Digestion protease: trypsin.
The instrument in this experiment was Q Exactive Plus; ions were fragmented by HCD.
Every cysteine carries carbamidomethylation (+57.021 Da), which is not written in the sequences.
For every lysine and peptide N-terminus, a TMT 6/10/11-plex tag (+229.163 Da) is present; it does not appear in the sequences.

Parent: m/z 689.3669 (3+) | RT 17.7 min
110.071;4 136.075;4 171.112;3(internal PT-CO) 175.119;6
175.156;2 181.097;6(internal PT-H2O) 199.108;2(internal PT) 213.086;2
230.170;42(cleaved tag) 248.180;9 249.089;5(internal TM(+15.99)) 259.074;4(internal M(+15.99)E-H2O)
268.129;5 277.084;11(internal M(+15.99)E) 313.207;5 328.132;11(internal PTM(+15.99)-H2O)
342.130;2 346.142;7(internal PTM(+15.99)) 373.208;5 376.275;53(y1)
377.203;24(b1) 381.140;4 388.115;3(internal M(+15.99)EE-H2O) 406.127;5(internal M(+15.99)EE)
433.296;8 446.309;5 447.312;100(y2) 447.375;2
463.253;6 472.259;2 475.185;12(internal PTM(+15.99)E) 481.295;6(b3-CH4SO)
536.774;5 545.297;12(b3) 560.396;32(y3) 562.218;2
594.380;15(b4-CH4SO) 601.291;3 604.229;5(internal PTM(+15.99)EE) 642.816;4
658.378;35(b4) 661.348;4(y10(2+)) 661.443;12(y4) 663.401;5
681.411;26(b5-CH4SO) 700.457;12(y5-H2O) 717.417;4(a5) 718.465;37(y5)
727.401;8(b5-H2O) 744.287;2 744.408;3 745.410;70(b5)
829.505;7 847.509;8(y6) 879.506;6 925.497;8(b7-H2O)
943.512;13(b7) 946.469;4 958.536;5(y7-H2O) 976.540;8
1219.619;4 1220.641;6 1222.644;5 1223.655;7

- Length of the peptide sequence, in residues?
  Its length is 15 residues.

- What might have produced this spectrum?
  M(+15.99)PALSPTM(+15.99)EEGTLAK (prob. 0.99)